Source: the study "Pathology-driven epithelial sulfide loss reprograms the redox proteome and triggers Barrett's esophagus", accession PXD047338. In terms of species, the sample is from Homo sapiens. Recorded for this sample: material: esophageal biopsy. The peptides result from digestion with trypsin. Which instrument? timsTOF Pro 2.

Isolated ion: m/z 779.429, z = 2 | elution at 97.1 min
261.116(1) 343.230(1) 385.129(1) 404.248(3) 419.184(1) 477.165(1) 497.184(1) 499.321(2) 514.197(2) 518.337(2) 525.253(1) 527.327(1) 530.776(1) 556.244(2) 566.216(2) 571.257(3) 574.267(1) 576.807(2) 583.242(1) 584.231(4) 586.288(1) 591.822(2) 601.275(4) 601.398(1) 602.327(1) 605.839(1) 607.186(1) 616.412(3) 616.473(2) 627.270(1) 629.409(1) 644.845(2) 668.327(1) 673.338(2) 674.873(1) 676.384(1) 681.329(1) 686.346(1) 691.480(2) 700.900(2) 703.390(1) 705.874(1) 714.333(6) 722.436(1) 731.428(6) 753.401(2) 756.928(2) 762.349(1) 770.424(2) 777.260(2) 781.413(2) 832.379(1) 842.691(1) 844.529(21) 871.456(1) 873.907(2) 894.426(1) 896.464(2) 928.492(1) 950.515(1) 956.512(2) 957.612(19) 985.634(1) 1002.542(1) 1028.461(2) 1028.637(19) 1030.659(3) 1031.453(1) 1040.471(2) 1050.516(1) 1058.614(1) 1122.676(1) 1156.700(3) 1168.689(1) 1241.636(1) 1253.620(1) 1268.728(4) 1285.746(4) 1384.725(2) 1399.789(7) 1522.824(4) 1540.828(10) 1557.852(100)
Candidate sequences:
1. GTNEQAIIDVLTKR	very strong
Modifications: none
Elemental formula: C66H116N20O23
Calculated mass: 1556.8522 Da
Explained intensity: 64%
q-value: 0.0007
Order not shown by the fragments: G1-T2, V10-R14
Identified fragments:
1557.852  precursor
844.529  y7
1028.637  y9
957.612  y8
1399.789  y12
714.333  b7
731.428  y6
1285.746  y11
1268.728  y11-NH3
584.231  b6-NH3
616.412  y5
1156.700  y10
770.424  precursor-H2O++
385.129  b4-NH3
583.242  b6-H2O
686.346  a7
343.230  internal LTK